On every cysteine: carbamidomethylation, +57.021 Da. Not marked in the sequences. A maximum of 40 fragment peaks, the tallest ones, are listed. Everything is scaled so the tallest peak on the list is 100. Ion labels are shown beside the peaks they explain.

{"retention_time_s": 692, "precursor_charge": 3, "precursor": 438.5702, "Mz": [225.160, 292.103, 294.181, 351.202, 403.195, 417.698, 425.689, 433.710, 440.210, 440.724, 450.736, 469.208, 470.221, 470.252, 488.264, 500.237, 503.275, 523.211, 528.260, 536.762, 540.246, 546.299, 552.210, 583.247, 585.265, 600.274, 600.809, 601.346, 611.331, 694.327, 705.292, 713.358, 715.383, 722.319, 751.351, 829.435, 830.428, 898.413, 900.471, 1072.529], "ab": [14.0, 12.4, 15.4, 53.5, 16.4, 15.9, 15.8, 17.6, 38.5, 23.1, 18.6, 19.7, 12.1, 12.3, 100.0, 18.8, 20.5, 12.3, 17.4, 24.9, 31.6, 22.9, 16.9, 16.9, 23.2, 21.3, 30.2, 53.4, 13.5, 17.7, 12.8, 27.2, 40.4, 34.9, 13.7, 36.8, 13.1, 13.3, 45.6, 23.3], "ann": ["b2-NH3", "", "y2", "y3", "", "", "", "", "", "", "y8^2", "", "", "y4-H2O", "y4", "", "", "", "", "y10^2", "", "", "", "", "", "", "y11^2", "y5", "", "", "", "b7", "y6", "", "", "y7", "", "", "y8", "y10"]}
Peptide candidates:
1) LKGDANNLHGFK (firm, 99%)
Modifications: none | Elemental formula: C58H92N18O17 | Theoretical neutral mass: 1312.6888 Da | Explained intensity: 50% | Precursor neutral mass: 1312.689 Da

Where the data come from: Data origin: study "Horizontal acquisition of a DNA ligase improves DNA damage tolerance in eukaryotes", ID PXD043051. Species of origin: Adineta vaga. The sample: material: whole animal soluble protein extract. Digestion of the proteins employed trypsin. The measurements were made on timsTOF Pro.